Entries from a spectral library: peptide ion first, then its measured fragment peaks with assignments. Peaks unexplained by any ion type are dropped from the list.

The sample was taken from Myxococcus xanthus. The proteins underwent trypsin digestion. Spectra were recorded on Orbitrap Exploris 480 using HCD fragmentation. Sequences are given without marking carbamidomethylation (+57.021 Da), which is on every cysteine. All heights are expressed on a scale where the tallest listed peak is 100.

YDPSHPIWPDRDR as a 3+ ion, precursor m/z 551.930
251.102 [27%] a2+
279.097 [14%] b2+
304.139 [10%] int(PSH-H2O)
322.150 [8%] int(PSH)
426.882 [6%] y10+++
459.234 [69%] y11+++
497.577 [9%] y12+++
527.775 [100%] y8++
587.297 [8%] y9-H2O++
596.301 [17%] y9++
639.821 [25%] y10++
679.336 [11%] y11-H2O++
688.346 [98%] y11++
745.868 [6%] y12++
Match confidence: secure